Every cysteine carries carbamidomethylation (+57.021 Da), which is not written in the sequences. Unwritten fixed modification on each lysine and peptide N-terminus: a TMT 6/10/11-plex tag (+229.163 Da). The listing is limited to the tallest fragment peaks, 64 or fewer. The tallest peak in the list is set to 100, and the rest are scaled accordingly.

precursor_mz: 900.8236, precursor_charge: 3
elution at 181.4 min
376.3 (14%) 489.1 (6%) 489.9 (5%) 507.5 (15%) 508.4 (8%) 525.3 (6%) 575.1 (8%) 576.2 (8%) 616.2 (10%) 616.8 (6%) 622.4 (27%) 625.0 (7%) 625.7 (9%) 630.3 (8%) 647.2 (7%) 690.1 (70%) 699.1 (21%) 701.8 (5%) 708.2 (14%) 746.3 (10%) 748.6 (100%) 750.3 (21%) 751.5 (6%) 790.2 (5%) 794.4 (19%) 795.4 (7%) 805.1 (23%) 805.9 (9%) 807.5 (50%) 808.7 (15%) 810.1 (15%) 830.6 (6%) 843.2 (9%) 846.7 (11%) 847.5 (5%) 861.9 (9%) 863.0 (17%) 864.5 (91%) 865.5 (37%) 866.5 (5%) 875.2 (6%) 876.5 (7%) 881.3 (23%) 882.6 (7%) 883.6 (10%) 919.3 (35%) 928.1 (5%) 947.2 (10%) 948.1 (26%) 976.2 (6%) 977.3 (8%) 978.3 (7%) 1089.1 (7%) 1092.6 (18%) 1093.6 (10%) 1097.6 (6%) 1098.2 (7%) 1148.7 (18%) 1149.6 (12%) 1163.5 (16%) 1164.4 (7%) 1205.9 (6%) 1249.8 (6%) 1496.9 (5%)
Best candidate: AAQFFSPAVTFVLDIGGQDMK (prob. 99%)
Formula: C119[13C]8H196N26[15N]2O34S
Precursor mass error: +3.4 ppm
Bond coverage: 14 of 20
Source protein: N-acetyl-D-glucosamine kinase (PAPYR_4135, A0ABQ8UMP5)
Protein positions: 446-466
Protein's organism: Paratrimastix pyriformis
Measured neutral mass: 2699.449 Da
Fragment ions:
376.3,y1+
507.5,y2+
622.4,y3+
750.3,y4+
807.5,y5+
864.5,y6+
1092.6,y8+
861.9,y14++
647.2,b4+
794.4,b5+
1148.7,b9+
575.1,b9++
1249.8,b10+
625.7,b10++
699.1,b11++
748.6,b12++
805.1,b13++
919.3,b15++
976.2,b17++
1097.6,b19++
1163.5,b20++
630.3,b4-NH3+
690.1,b11-H2O++
795.4,b5+ iso1
808.7,y5+ iso1
865.5,y6+ iso1
1093.6,y8+ iso1
1149.6,b9+ iso1

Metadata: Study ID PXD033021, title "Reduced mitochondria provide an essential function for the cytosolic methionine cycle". Species: Paratrimastix pyriformis. Protein cleavage by trypsin. Acquisition details: instrument Orbitrap Fusion, fragmentation CID. Expect fragment mass errors of up to 0.5 m/z.